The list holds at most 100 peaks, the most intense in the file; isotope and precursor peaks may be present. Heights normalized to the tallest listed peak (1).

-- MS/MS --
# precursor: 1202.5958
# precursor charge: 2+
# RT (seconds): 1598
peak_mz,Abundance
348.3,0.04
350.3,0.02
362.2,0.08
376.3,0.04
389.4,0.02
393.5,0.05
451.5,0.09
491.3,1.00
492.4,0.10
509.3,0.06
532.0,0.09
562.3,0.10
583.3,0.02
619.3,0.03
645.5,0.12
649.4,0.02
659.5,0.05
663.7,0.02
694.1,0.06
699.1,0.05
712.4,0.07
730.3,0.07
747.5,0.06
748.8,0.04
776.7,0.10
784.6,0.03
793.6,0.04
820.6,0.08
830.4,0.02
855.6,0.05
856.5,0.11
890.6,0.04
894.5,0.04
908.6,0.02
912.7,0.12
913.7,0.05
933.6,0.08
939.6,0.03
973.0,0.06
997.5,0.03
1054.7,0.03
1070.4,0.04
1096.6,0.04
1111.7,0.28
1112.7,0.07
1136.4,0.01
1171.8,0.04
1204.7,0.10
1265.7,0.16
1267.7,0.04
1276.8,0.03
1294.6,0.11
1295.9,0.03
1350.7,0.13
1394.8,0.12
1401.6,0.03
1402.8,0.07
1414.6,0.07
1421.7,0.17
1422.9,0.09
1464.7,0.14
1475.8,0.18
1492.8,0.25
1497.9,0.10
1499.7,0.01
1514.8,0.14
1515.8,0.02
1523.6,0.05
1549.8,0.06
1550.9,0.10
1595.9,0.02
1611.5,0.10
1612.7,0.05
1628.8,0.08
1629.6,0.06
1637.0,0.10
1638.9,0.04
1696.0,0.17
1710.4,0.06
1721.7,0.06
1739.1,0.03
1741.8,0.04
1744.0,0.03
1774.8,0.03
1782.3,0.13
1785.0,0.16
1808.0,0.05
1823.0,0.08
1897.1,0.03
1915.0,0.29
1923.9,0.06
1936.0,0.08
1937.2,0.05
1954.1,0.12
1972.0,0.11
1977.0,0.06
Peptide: [iTRAQ8plex]-ADATLNNC[Carbamidomethyl]EGAAGSTSEK[iTRAQ8plex] (0.99)
PTMs: an iTRAQ 8-plex tag on the N-terminus, carbamidomethylation on C8 and an iTRAQ 8-plex tag on K18; Formula: C83[13C]14H162N28[15N]2O38S; Error: -1.1 ppm; Intensity explained: 52%; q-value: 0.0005; Order not fixed by the main ion series: N7-E9, T15-E17
Assignments: 348.3 = a1, 376.3 = b1, 451.5 = y1, 491.3 = b2, 492.4 = b2 13C, 562.3 = b3, 645.5 = b4-H2O, 649.4 = y3-H2O, 776.7 = b5, 855.6 = y5, 890.6 = b6, 894.5 = y6-H2O, 912.7 = y6, 913.7 = y6 13C, 1054.7 = y8, 1111.7 = y9, 1112.7 = y9 13C, 1265.7 = a9, 1276.8 = b9-NH3, 1350.7 = b10, 1421.7 = b11, 1422.9 = b11 13C, 1475.8 = b12-NH3, 1492.8 = b12, 1497.9 = y12-NH3, 1514.8 = y12, 1515.8 = y12 13C, 1549.8 = b13, 1628.8 = y13, 1637.0 = b14, 1741.8 = y14, 1808.0 = b16-NH3, 1897.1 = y16-NH3, 1936.0 = b17-H2O, 1937.2 = b17-H2O 13C, 1954.1 = b17

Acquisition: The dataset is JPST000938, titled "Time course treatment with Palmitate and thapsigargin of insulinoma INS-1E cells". Species: Rattus rattus. The sample: material: INS-1E insulinoma cells; strain: INS-1E. For digestion, trypsin was used. Instrument: LTQ Orbitrap Velos (fragmentation by CID). Fragment masses are of low resolution, good to about 0.5 m/z.